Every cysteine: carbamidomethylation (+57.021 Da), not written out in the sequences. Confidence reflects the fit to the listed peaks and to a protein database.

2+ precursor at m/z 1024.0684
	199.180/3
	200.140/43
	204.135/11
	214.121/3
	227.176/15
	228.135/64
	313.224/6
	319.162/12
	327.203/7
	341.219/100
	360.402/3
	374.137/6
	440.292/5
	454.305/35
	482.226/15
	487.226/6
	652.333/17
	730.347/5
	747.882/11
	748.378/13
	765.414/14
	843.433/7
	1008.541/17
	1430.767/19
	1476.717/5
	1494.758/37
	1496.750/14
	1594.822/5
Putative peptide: NILIVPEM(+15.99)IGSVIGIYN(+0.98)GK
Estimated confidence: high
Other contenders: none found
Modifications: oxidation on M8 and deamidation on N17 | Calculated monoisotopic mass: 2046.1071 Da | Precursor mass error: +7.4 ppm | Matched intensity: 85% | Cleavages seen: 10 of 18 | Taxon: Dictyostelium discoideum | Precursor neutral mass: 2046.122 Da
Peak annotations:
y2: 204.135
y3: 319.162
y4: 482.226
y6: 652.333
y7: 765.414
y10: 1008.541
y14: 1494.758
y14(2+): 747.882
b2: 228.135
b3: 341.219
b4: 454.305
a2: 200.140
a3: 313.224
int. IL-CO: 199.180
int. IL: 227.176
int. PEM(+15.99): 374.137
int. PEM(+15.99)I: 487.226
y14(2+) isotope: 748.378

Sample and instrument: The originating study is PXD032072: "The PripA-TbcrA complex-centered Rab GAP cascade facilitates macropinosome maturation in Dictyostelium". The sample was obtained from Dictyostelium discoideum. Anti-GFP immunoprecipitation from cell lysates, SDS-PAGE, lane cut into three slices, in-gel trypsin digestion; Easy-nLC1000 C18 120 min gradient, Q Exactive top-15 DDA HCD. Protease for the digest: trypsin. Setup: Q Exactive, HCD.